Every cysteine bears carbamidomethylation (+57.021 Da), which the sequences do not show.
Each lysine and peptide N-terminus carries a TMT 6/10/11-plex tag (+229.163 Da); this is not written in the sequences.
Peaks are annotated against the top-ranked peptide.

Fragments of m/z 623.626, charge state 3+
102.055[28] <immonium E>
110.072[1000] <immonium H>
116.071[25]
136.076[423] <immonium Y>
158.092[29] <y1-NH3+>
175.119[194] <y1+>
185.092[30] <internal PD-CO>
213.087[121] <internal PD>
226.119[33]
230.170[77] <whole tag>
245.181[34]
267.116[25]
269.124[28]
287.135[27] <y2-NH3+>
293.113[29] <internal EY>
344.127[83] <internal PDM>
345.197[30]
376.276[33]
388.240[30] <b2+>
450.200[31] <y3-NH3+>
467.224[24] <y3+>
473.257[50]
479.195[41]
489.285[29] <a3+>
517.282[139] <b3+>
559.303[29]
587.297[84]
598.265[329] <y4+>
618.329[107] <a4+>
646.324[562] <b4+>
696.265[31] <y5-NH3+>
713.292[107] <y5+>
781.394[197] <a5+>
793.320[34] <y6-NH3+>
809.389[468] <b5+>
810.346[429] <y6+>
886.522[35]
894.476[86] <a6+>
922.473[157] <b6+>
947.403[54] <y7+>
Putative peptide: GTEEYLHPDMYER (99%)
Modified residues: only the fixed ones | Monoisotopic mass: 1867.8614 Da | Explained intensity: 92% | Backbone bonds with an ion: 10 of 12 | Order not fixed by the main ion series: G1-T2, Y11-E12

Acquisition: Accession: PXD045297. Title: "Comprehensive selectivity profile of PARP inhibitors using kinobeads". Taxonomy: Homo sapiens. Conditions of this sample: material: lysate mix of HEK293, K-562, HepG2 cells and placenta; method: kinobeads pull-down, TMT labelled. Digestion of the proteins employed trypsin.